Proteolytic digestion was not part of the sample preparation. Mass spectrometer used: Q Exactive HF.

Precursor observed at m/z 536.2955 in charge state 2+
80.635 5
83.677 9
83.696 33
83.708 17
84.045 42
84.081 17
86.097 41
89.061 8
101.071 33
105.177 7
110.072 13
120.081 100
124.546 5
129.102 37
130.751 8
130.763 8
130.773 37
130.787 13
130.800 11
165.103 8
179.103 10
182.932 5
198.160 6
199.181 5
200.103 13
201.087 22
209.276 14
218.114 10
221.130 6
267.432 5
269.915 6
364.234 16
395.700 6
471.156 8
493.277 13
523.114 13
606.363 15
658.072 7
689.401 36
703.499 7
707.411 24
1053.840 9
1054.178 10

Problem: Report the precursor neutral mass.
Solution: The neutral mass is 1070.576 Da, from (m/z − 1.00728) × 2.

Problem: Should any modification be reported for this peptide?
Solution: No modifications to list.

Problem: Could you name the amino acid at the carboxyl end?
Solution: A, alanine.

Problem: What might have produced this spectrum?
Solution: LLHELTFQA
Certainty: confident
Alternative assignments: none found

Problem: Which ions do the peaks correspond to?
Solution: 84.045 = imm(E-H2O); 86.097 = imm(L/I); 101.071 = imm(Q); 110.072 = imm(H); 120.081 = imm(F); 199.181 = a2; 200.103 = y2-H2O; 201.087 = y2-NH3; 218.114 = y2; 364.234 = b3; 493.277 = b4; 606.363 = b5; 689.401 = b6-H2O; 707.411 = b6

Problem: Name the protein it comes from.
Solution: Syntaxin-binding protein 2 (STXBP2, Q15833), residues 243 to 251.

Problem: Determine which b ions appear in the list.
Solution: b3, b4, b5 and b6.

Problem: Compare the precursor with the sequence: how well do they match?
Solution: The mass error is +0.4 ppm, as the calculated m/z is 536.2953.